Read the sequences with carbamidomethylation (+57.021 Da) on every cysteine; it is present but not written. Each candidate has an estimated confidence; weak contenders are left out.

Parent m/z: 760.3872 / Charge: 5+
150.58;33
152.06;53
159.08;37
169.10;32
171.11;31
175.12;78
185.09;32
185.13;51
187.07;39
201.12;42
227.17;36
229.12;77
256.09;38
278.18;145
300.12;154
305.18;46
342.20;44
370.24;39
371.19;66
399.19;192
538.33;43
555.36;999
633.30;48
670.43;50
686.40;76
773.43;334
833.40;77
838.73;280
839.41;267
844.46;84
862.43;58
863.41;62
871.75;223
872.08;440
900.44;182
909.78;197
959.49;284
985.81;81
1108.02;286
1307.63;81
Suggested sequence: ADRPAMYMVDSDKGITNLHVPSDVIIDASMPAVIR, probability 90%
Modifications: none; Molecular formula: C164H269N45O52S3; Theoretical neutral mass: 3796.8950 Da; Error: +1.2 ppm; Share of listed intensity explained: 74%; Cleavages seen: 10 of 34; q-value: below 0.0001; From protein: Isocitrate dehydrogenase [NADP] (icd, Q5LKR6); Protein positions: 324-358; Precursor neutral mass: 3796.900 Da
Fragment ions: 555.36 y5; 872.08 b24^3 13C; 773.43 y7; 1108.02 b20^2; 959.49 y9; 838.73 b23^3; 871.75 b24^3; 399.19 int(VPSD); 300.12 int(PSD); 278.18 y5^2; 844.46 y8; 175.12 y1; 229.12 int(ID); 686.40 y6; 342.20 int(IID); 538.33 y5-NH3; 201.12 int(ID-CO); 370.24 y3-NH3; 187.07 b2; 159.08 a2; 227.17 int(II); 185.09 int(PS); 169.10 int(PA); 171.11 int(GI)

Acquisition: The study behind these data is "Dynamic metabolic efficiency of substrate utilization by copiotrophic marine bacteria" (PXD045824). The study covers Alteromonas macleodii and Ruegeria pomeroyi DSS-3. Experimental condition: strain: DSS-3; material: cells; medium: glucose + acetate. The peptides come from proteins digested with trypsin. Note that the instrument was Orbitrap Fusion.